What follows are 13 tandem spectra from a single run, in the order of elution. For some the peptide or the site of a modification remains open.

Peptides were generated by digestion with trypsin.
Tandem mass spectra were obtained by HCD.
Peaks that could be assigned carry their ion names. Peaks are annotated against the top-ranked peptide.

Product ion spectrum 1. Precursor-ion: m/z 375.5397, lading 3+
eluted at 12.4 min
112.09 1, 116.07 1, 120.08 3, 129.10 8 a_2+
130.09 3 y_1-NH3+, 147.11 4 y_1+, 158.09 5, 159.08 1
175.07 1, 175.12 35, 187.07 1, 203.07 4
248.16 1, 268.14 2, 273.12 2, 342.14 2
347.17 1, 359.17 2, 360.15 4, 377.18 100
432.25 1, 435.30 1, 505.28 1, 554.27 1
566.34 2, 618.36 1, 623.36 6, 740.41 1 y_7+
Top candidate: VGEVAQSHGLK
Probability correct: 60%
Measured neutral mass: 1123.597 Da

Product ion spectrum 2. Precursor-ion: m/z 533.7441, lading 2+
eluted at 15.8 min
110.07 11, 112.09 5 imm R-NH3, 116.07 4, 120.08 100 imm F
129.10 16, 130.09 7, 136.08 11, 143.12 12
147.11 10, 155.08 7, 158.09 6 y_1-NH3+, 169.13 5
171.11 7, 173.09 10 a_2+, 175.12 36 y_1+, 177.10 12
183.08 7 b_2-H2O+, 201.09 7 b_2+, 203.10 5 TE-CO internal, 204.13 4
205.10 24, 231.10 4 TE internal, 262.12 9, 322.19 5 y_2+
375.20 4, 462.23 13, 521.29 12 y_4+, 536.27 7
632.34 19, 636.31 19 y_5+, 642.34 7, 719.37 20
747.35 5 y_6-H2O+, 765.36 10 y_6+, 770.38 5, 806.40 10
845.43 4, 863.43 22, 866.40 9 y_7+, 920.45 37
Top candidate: EATEDAQFR
Probability correct: 99%
Modified residues: none | Measured neutral mass: 1065.474 Da | Order not shown by the fragments: E1-A2, A6-Q7

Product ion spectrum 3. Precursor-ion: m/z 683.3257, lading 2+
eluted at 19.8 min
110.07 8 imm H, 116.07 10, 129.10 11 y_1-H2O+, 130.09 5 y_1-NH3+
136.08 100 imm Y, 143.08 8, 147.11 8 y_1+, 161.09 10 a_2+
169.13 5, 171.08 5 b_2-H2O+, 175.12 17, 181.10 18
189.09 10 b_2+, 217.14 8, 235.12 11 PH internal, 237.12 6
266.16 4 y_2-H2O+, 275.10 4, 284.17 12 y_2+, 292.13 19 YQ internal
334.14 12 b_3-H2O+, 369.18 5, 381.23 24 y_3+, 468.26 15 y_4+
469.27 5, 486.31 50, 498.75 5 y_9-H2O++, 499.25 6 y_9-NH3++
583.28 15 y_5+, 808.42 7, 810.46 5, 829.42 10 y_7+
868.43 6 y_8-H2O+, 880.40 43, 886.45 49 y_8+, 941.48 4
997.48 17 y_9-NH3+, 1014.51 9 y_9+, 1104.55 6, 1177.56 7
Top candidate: STYQGFVDSPHK
Probability correct: 99%
Modified residues: none | Measured neutral mass: 1364.637 Da | Order not shown by the fragments: S1-T2, F6-V7

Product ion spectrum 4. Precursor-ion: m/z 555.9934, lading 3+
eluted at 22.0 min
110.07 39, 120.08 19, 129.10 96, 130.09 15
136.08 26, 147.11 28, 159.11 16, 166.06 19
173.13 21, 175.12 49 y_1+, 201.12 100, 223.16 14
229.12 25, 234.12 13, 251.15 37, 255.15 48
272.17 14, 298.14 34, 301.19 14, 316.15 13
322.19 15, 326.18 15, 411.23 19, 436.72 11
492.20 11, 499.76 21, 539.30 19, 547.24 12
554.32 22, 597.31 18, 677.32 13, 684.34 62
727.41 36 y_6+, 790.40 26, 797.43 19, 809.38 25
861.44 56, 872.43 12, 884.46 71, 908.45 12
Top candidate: KIQQELAKPNVLER
Probability correct: 60%
Measured neutral mass: 1664.958 Da

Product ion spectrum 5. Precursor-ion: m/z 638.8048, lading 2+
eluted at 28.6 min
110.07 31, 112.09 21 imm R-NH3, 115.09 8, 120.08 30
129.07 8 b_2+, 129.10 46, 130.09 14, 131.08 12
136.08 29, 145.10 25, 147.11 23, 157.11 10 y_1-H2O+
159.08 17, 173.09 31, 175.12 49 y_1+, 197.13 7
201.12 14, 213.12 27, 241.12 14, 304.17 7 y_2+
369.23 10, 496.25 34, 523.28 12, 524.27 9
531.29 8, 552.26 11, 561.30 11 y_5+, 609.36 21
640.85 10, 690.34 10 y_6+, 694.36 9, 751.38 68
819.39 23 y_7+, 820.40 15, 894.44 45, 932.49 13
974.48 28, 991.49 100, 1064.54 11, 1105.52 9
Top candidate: AGTDIEEGLSER
Probability correct: 90%
Modified residues: none | Measured neutral mass: 1275.595 Da | Order not shown by the fragments: A1-G2, T3-I5, G8-S10

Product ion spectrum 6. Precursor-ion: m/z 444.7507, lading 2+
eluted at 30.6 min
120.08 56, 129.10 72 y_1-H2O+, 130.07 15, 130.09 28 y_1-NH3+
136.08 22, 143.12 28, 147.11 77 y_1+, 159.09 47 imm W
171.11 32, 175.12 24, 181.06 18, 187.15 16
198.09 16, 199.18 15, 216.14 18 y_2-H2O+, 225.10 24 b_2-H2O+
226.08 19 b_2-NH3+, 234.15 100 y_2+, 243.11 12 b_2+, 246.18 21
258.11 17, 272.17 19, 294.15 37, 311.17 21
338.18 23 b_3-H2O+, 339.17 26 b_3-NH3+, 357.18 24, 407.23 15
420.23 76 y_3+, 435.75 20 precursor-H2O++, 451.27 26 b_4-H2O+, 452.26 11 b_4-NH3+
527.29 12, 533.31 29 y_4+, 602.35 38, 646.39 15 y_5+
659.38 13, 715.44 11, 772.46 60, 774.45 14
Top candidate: QNLLWSK
Probability correct: 98%
Modified residues: none | Measured neutral mass: 887.487 Da | Order not shown by the fragments: Q1-N2

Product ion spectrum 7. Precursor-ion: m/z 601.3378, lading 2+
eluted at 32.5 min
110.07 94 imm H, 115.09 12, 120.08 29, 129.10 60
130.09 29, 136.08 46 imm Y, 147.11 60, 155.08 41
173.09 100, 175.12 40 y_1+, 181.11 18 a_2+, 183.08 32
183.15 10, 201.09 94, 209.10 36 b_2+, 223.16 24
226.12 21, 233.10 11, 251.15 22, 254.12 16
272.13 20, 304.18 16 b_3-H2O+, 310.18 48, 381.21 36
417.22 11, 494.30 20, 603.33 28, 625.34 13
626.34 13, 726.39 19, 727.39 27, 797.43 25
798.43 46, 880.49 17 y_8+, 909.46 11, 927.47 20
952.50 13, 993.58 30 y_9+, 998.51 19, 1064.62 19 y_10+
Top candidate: HALSAISAIYR
Probability correct: 90%
Modified residues: none | Measured neutral mass: 1200.661 Da | Order not shown by the fragments: S4-Y10

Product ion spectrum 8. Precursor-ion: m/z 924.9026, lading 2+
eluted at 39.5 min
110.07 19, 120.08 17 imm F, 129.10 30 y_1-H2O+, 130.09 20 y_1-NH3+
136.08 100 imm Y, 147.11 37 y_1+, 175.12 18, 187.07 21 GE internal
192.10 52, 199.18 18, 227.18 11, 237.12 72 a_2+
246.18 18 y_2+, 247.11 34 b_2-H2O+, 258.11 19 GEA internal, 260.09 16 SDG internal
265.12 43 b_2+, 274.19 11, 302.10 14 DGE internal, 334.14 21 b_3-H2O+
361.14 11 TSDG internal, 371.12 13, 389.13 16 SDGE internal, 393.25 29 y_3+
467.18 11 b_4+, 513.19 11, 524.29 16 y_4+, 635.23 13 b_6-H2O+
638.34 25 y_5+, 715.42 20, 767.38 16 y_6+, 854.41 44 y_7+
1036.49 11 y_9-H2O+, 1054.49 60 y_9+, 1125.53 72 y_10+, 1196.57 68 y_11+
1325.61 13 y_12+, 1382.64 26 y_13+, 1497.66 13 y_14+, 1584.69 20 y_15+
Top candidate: YTSDGEAAEASENMFVK
Probability correct: 99%
Modified residues: none | Measured neutral mass: 1847.791 Da | Order not shown by the fragments: Y1-T2, E9-A10

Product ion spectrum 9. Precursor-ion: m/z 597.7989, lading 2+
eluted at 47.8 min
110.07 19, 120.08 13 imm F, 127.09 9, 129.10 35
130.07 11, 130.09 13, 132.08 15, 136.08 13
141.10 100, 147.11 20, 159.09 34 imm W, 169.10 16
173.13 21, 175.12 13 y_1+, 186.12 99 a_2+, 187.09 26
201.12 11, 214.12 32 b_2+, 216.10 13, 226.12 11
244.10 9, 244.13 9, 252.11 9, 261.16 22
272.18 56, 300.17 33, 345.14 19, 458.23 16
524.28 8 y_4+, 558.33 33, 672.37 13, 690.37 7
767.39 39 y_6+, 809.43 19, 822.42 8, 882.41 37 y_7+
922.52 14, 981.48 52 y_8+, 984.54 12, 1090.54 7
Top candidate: NVVDGWTTFR
Probability correct: 99%
Modified residues: none | Measured neutral mass: 1193.583 Da | Order not shown by the fragments: N1-V2, G5-W6, T7-F9
Probably mixed in: IWITNEIIHNPTVNK/3 at m/z 598.00, with y_1+ 147.11, y_2+ 261.16, b_2+ 300.17, y_5+ 558.33, y_6+ 672.37, y_7+ 809.43, y_8+ 922.52

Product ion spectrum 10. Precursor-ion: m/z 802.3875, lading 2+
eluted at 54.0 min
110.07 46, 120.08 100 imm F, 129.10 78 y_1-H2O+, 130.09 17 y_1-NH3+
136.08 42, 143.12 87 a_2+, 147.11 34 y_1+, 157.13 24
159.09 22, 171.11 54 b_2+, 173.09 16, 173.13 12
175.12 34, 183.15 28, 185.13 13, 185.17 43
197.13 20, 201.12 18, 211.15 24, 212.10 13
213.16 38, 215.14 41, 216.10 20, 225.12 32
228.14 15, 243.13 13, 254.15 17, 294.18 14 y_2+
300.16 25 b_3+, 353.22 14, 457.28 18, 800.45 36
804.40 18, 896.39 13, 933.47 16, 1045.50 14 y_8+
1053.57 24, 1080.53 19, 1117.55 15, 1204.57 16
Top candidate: AVETSANELM[+15.9949]TFFK
Probability correct: 90%
Modified residues: oxidation on M10 | Measured neutral mass: 1602.760 Da | Order not shown by the fragments: A1-V2, T4-A6, N7-F12

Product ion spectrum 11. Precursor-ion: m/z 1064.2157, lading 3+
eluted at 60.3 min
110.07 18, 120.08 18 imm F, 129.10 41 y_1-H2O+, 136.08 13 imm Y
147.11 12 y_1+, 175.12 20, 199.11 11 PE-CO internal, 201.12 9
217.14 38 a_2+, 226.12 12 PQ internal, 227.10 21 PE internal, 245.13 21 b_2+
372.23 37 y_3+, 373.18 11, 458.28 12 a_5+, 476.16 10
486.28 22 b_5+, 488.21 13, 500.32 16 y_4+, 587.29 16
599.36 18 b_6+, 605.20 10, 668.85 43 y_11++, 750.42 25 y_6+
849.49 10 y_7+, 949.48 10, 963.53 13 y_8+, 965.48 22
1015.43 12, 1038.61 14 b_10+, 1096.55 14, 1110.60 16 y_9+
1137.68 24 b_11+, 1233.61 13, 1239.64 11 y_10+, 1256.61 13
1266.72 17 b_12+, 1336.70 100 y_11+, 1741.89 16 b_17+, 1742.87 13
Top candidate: MLAGLLKPDVVEGSDTDIPEFNVSYKPQK
Probability correct: 99%
Modified residues: none | Measured neutral mass: 3189.625 Da | Order not shown by the fragments: M1-L2, A3-L5, K7-V10, G13-D17, S24-Y25, P27-Q28

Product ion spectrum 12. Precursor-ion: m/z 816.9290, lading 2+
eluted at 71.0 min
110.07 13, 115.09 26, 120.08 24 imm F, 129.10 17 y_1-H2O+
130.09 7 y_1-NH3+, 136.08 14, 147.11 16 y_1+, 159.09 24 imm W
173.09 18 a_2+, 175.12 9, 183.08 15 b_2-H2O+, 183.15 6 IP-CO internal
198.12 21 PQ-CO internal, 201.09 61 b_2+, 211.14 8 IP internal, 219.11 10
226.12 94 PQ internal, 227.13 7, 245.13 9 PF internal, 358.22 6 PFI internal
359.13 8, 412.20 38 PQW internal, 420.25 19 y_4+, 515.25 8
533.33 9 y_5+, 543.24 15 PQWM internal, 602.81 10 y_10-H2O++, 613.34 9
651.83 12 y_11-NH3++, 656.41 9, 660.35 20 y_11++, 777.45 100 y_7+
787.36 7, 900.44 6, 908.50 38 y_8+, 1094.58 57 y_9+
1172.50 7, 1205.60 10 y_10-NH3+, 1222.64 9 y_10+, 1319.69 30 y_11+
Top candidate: EAIPQWMPFISSVK
Probability correct: 99%
Modified residues: none | Measured neutral mass: 1631.843 Da | Order not shown by the fragments: E1-A2, P8-F9, S11-V13

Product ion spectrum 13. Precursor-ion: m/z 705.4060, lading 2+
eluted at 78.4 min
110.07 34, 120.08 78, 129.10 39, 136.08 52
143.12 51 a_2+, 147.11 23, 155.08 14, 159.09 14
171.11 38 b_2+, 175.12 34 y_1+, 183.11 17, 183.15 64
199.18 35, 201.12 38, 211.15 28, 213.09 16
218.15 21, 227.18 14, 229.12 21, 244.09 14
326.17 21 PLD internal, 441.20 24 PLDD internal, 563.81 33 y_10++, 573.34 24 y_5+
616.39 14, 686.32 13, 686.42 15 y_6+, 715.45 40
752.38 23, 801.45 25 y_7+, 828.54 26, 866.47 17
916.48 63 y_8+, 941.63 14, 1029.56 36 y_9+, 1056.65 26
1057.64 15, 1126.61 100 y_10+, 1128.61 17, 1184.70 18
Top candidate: GLLPLDDILEVGR
Probability correct: 98%
Modified residues: none | Measured neutral mass: 1408.797 Da | Order not shown by the fragments: G1-L2, L9-G12
Probably mixed in: LLQDLIVQSLLR/2 at m/z 705.94, with b_2+ 227.18, y_5+ 616.39, y_6+ 715.45, y_7+ 828.54, y_9+ 1056.65, y_10+ 1184.70